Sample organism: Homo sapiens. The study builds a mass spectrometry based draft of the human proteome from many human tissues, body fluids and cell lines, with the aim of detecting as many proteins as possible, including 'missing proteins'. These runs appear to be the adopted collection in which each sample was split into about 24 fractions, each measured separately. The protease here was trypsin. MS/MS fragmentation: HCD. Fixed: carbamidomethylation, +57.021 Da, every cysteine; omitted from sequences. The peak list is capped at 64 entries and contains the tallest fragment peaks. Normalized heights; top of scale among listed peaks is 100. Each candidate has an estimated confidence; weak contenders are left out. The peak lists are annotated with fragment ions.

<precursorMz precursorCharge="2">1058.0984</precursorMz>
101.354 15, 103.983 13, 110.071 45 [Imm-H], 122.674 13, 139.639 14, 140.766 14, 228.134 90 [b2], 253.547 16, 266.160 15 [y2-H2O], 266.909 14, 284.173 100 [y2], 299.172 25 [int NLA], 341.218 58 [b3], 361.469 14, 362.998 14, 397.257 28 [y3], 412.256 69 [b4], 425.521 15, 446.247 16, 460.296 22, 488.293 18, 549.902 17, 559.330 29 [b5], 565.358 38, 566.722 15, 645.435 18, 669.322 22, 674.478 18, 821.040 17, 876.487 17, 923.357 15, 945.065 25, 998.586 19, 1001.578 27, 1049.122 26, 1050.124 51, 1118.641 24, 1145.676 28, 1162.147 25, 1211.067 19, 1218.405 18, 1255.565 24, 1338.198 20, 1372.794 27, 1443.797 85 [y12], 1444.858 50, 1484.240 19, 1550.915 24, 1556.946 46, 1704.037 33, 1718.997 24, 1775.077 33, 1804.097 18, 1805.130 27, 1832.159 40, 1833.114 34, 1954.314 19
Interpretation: LNLAFIANLFNRYPALHK [90%]
Modifications: none
Elemental formula: C101H155N27O23
Calculated monoisotopic mass: 2114.1789 Da
Mass error: +1.6 ppm
Explained intensity: 34%
Bond coverage: 7 of 17
Protein match: Plastin-2 (LCP1, P13796)
Taxon: Homo sapiens
Measured neutral mass: 2114.182 Da
Stretches of unproven order: L1-N2, A7-A15, H17-K18